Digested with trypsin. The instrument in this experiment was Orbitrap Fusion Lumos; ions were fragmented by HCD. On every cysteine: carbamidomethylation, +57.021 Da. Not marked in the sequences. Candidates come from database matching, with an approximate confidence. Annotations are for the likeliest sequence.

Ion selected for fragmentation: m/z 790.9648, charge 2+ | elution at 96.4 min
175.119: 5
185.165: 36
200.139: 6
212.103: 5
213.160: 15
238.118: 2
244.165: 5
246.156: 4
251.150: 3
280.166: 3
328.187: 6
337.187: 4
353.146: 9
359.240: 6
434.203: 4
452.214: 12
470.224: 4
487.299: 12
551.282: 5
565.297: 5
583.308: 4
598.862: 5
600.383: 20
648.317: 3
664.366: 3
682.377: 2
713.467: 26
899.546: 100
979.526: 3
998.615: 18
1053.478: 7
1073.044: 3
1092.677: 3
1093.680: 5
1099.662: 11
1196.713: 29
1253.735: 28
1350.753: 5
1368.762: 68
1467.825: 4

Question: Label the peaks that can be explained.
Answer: [(175.119, "y(1)"), (185.165, "a(2)"), (213.160, "b(2)"), (246.156, "y(2)"), (328.187, "b(3)"), (359.240, "y(3)"), (487.299, "y(4)"), (565.297, "b(6)-H2O"), (583.308, "b(6)"), (598.862, "y(10)^2"), (600.383, "y(5)"), (664.366, "b(7)-H2O"), (682.377, "b(7)"), (713.467, "y(6)"), (899.546, "y(7)"), (998.615, "y(8)"), (1099.662, "y(9)"), (1196.713, "y(10)"), (1253.735, "y(11)"), (1350.753, "y(12)-H2O"), (1368.762, "y(12)"), (1467.825, "y(13)")]

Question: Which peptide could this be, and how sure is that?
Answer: IVDGPTVWLLQLAR
Chance of being right: 0.99

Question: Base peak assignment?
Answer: m/z 899.546 corresponds to y(7), i.e. the last 7 residues (WLLQLAR), charge 1+.

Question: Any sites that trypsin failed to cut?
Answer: The peptide contains none.

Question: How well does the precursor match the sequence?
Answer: Against the calculated m/z of 790.9616, the error is +4.1 ppm.